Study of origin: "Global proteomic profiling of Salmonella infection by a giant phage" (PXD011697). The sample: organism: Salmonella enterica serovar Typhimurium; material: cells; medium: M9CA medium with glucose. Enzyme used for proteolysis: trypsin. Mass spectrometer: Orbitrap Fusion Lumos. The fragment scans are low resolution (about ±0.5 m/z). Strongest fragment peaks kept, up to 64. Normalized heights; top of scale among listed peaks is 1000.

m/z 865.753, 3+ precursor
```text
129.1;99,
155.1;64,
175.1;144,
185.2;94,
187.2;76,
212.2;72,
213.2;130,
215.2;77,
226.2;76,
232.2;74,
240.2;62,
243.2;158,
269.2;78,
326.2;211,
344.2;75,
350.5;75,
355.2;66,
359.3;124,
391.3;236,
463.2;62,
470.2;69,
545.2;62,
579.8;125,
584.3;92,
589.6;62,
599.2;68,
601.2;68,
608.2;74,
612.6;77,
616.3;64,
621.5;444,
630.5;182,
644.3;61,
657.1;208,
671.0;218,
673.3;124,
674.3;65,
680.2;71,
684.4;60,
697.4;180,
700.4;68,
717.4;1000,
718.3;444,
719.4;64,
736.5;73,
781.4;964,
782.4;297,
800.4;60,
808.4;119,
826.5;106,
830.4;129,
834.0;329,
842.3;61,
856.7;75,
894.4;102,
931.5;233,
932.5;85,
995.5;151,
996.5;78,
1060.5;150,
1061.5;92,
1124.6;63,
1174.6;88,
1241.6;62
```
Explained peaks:
y1 +R	175.1
y5	684.4
y6 +P	781.4
y6++	391.3
y7 +L	894.4
y8 +T	995.5
y9 +E	1124.6
b7	842.3
b10++ +MQG	579.8
b11++ +T	630.5
b13++ +VL	736.5
b11-H2O++	621.5
b12-H2O++	671.0
y6 M+1	782.4
y8 M+1	996.5
Possible sequences:
1) [+42.0106]-AKEDNIEMQGTVLETLPNTM[+15.9949]FR (prob. 98%)
Calculated monoisotopic mass: 2594.2356 Da
Measured neutral mass: 2594.237 Da
Residues whose order the peaks leave open: A1-E7, M8-G10, V12-L13, N18-F21